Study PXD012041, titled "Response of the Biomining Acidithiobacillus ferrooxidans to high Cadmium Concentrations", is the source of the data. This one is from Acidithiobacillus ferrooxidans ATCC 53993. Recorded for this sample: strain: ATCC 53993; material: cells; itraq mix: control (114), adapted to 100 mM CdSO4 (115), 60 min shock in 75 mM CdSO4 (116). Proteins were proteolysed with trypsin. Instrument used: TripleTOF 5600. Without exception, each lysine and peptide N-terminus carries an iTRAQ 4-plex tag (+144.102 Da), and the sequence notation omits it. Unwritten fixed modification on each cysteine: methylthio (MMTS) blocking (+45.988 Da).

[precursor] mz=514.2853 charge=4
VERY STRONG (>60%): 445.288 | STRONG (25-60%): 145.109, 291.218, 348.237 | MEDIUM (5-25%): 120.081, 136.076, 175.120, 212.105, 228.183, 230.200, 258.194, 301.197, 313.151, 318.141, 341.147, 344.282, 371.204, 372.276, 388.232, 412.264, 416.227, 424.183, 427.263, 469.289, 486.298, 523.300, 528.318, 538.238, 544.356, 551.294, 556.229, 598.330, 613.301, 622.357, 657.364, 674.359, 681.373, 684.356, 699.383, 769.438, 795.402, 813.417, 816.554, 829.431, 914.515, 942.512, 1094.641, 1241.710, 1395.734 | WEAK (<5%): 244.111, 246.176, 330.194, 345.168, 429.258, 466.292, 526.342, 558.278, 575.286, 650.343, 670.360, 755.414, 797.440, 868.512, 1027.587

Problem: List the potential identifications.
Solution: IPGGETNFYDKVPGK, very strong

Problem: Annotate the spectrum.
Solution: y1 at 291.218, y2 at 348.237, y3 at 445.288, y4 at 544.356, y5 at 816.554, y6^2 at 466.292, y7 at 1094.641, y8 at 1241.710, b1 at 258.194, b3 at 412.264, b4 at 469.289, b5 at 598.330, b6 at 699.383, b7 at 813.417, y4-H2O at 526.342, b6-H2O at 681.373, b7-H2O at 795.402, a1 at 230.200, int PGG at 212.105, int PGGE at 341.147, int DK at 388.232, int YDK at 551.294, imm. F at 120.081, imm. Y at 136.076, tag ion at 145.109
Likely also present: GQVVELVVNGTQR/3 at m/z 514.95, with y1 at 175.120, b3 at 429.258, y5 at 575.286, b5 at 657.364, y6 at 674.359